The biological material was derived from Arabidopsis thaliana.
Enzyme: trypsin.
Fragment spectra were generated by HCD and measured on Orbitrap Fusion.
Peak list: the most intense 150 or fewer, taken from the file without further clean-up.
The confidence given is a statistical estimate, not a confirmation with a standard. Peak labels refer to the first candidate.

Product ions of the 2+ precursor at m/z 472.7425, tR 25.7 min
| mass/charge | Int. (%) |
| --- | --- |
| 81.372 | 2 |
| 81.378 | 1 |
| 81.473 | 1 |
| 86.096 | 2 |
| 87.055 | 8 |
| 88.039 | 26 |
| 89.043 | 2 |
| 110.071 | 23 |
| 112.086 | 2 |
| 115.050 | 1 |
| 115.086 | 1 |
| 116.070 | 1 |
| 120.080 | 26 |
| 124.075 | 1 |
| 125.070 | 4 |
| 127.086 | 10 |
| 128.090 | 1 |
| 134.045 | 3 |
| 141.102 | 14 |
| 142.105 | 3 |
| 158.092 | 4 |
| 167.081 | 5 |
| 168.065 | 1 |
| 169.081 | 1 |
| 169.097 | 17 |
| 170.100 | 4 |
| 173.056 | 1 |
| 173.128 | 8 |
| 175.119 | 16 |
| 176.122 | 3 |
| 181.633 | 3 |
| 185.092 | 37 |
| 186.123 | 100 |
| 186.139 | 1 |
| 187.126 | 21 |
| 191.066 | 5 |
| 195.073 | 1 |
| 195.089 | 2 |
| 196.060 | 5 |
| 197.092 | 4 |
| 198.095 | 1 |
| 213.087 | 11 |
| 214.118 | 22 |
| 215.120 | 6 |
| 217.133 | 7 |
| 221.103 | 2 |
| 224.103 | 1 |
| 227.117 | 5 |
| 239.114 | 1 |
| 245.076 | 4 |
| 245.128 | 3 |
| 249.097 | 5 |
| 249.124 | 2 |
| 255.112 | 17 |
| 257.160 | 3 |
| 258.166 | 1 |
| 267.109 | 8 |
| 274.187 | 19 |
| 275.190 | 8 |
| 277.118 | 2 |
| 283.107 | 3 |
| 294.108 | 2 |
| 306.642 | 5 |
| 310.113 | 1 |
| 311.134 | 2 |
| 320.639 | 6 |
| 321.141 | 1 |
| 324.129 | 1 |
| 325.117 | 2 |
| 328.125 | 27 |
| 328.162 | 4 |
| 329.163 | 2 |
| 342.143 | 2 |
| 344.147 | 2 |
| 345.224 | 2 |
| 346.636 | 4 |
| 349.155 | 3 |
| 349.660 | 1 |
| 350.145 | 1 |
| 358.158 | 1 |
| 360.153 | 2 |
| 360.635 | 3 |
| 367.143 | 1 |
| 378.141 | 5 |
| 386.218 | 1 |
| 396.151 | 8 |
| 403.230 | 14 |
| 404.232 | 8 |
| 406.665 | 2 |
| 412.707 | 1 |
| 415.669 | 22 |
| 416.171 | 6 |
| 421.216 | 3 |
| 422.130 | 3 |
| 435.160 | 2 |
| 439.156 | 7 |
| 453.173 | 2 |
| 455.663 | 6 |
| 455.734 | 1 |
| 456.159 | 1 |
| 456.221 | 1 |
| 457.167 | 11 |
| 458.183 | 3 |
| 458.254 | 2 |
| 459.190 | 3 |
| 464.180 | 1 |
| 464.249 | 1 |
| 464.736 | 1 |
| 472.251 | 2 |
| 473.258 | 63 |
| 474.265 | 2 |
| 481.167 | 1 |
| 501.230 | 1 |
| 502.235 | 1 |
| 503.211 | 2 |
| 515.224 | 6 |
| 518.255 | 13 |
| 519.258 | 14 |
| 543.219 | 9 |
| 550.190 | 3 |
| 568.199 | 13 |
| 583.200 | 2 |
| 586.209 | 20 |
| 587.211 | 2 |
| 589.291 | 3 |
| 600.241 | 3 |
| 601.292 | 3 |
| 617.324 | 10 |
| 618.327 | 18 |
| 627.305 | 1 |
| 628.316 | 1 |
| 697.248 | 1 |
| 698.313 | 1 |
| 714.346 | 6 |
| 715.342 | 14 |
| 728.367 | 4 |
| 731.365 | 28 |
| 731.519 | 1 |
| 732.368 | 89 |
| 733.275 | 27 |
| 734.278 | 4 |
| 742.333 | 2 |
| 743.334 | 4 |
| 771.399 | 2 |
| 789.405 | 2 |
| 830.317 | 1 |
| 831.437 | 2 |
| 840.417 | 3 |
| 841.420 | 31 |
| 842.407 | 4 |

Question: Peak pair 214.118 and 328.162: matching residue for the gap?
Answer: The match is asparagine (N): gap 114.044, residue mass 114.043.

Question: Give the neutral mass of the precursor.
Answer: 943.470 Da, from (m/z − 1.00728) × 2.

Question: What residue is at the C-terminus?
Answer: R = arginine.

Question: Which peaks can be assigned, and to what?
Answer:
175.119 y1
274.187 y2
403.230 y3
518.255 y4
617.324 y5
731.365 y6
214.118 b2
328.162 b3
158.092 y1-NH3
257.160 y2-NH3
501.230 y4-NH3
714.346 y6-NH3
197.092 b2-NH3
311.134 b3-NH3
87.055 a1
186.123 a2
344.147 internal VDE
88.039 Imm-D
112.086 Imm-R-NH3
89.043 Imm-D iso1
176.122 y1 iso1
187.126 a2 iso1
198.095 b2-NH3 iso1
215.120 b2 iso1
258.166 y2-NH3 iso1
275.190 y2 iso1

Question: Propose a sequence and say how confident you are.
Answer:
1) NVNVDEVR (confidence 0.99)

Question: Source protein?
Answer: (thale cress) hypothetical protein (AN1_LOCUS6189, A0A654EN28), residues 220 to 227 (other genes whose proteins hold it: 1).

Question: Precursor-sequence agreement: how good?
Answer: Taking 472.7434 as the calculated m/z, the error equals -2.0 ppm.

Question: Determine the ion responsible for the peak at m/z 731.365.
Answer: m/z: 731.365 | Ion: y6 | Description: the last 6 residues (NVDEVR), charge 1+